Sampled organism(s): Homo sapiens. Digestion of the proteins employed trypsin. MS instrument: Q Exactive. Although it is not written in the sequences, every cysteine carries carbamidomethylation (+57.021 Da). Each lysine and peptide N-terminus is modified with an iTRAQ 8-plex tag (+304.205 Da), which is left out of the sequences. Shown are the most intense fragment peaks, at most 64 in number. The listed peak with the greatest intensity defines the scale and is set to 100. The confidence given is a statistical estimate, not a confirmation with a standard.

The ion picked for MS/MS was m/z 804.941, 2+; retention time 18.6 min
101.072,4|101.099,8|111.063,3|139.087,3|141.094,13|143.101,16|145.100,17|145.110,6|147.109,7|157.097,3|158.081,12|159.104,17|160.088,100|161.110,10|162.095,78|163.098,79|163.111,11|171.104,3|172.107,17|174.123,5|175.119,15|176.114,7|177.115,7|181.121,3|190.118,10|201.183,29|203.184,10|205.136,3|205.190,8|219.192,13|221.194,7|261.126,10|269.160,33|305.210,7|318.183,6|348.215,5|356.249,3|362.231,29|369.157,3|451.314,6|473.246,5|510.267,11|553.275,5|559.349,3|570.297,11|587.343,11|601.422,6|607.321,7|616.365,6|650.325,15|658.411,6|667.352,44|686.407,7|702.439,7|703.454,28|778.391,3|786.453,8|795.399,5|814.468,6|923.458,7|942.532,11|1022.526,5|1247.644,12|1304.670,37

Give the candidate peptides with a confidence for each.
GPQVQQPPPSNR - confident, 99%

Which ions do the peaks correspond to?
[(175.119, "y1"), (473.246, "y4"), (570.297, "y5"), (667.352, "y6"), (795.399, "y7"), (923.458, "y8"), (1022.526, "y9"), (1247.644, "y11"), (362.231, "b1"), (587.343, "b3"), (686.407, "b4"), (814.468, "b5"), (942.532, "b6"), (553.275, "y5-NH3"), (650.325, "y6-NH3"), (778.391, "y7-NH3"), (559.349, "a3"), (658.411, "a4"), (101.072, "Q immonium"), (305.210, "cleaved tag")]

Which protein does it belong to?
Protein transport protein Sec23A (SEC23A, Q15436), residues 217 to 228.